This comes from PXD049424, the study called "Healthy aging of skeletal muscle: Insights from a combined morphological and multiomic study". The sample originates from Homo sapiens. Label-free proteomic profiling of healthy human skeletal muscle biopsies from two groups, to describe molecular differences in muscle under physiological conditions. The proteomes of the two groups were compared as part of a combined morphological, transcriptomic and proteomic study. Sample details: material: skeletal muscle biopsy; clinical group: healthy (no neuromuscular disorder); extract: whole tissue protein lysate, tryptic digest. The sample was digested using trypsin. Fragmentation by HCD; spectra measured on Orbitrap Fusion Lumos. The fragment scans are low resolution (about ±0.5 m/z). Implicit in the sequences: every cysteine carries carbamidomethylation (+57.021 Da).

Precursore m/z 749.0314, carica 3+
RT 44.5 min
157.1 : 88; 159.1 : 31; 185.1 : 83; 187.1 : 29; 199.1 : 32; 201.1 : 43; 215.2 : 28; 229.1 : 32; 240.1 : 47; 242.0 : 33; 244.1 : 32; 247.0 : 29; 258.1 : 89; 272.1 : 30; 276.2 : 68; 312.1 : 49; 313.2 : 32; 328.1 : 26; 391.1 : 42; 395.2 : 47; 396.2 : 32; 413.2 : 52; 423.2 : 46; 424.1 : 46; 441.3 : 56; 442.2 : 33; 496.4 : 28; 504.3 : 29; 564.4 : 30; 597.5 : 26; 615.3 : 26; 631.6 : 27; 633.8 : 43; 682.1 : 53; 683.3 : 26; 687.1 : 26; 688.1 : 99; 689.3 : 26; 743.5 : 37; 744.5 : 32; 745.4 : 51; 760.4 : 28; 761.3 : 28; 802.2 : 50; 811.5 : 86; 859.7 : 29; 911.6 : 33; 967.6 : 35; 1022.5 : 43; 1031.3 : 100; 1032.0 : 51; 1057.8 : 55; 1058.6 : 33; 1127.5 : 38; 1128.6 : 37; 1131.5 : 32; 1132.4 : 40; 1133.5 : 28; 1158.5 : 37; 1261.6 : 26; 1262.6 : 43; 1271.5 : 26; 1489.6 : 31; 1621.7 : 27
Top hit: unassigned
Neutral mass: 2244.072 Da